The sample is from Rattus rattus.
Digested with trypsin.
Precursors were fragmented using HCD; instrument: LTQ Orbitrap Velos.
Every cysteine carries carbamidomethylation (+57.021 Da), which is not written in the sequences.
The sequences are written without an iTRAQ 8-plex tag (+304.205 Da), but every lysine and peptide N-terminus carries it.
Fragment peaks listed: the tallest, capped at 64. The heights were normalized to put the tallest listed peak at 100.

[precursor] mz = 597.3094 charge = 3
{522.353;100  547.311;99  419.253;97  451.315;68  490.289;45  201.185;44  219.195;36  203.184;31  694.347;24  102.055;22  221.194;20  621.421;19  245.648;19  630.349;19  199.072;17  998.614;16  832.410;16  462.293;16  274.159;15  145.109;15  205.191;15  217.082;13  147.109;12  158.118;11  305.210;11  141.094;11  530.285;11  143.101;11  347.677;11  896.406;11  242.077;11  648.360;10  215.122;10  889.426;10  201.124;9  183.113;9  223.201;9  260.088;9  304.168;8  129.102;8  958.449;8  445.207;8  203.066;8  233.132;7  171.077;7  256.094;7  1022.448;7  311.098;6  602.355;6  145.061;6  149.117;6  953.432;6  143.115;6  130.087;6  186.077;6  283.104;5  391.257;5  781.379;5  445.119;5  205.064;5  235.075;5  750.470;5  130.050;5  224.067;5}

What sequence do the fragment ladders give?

The precursor appears at m/z 597.3094 with charge 3+; its neutral mass is 1788.906 Da.

y series from the C-terminal end, starting value H2O + H+ (19.018):
y1 451.315: +432.297 = K(+304.21)
y2 522.353: +71.038 = A
y3 621.421: +99.068 = V
y4 750.470: +129.049 = E
From the final y ion to the full peptide (MH+): 1039.44 = residues not identified by this step

b ions in order from the N-terminus, measured from a proton (1.007):
b1 419.253: +418.246 = N with the terminal +304.21
b2 490.289: +71.036 = A
b3 547.311: +57.022 = G
b4 694.347: +147.036 = M(+15.99)
b5 781.379: +87.032 = S
b6 896.406: +115.027 = D
b7 953.432: +57.026 = G

The complement of y 750.470 lies 87.02 from b 953.432: S

The match is NAGM(ox)SDGSEVAK (calculated mass 1788.914 Da).

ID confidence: confident, 99%
Fragment ions: [(451.315, "y1 +K"), (522.353, "y2 +A"), (621.421, "y3 +V"), (750.470, "y4 +E"), (419.253, "b1 +N"), (490.289, "b2 +A"), (547.311, "b3 +G"), (694.347, "b4 +M(ox)"), (781.379, "b5 +S"), (896.406, "b6 +D"), (953.432, "b7 +G"), (530.285, "b3-NH3"), (630.349, "b4-CH4SO"), (832.410, "b6-CH4SO"), (889.426, "b7-CH4SO"), (1022.448, "b8-H2O"), (391.257, "a1"), (462.293, "a2"), (145.061, "internal GS"), (199.072, "internal SE-H2O"), (203.066, "internal SD"), (205.064, "internal GM(ox)"), (217.082, "internal SE"), (235.075, "internal M(ox)S"), (242.077, "internal SDG-H2O"), (260.088, "internal SDG"), (102.055, "immonium E"), (305.210, "tag ion")]